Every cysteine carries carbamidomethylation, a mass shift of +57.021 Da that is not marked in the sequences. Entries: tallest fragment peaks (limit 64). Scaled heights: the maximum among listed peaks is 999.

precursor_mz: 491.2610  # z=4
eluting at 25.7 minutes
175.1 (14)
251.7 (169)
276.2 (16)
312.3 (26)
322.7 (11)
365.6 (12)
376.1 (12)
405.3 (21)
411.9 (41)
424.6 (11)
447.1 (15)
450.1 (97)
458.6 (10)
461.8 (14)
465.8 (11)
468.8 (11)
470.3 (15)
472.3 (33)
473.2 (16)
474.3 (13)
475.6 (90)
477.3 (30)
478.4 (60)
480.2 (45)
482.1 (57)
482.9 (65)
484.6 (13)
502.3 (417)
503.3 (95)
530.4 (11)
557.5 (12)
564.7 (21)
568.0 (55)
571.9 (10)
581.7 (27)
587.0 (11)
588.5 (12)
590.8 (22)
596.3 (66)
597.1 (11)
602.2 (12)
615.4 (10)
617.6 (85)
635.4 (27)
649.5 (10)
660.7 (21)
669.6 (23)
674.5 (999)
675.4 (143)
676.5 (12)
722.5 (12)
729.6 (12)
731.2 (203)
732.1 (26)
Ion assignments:
y3 405.3
y4 502.3
y4^2 251.7
y10^2 581.7
b9^2 568.0
b10^2 617.6
b11^2 674.5
b11^3 450.1
b12^2 731.2
y4 M+1 503.3
Likeliest peptide: KRQEQMLYGVNIPETR, 0.99
Theoretical neutral mass: 1961.0153 Da
Error: -0.2 ppm
Matched intensity: 66%
Protein: Uncharacterized protein (TB927.1.1200, Q4GZ99)
Residues: 113-128
Protein's organism: Trypanosoma brucei

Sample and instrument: Species of origin: Trypanosoma brucei brucei TREU927. Conditions of this sample: strain: TREU927; material: affinity-purified mitoribosomal small subunit assembly intermediate. The digesting enzyme was trypsin. The peptides were measured on LTQ Orbitrap Elite. MS2 resolution: low (0.5 m/z tolerance).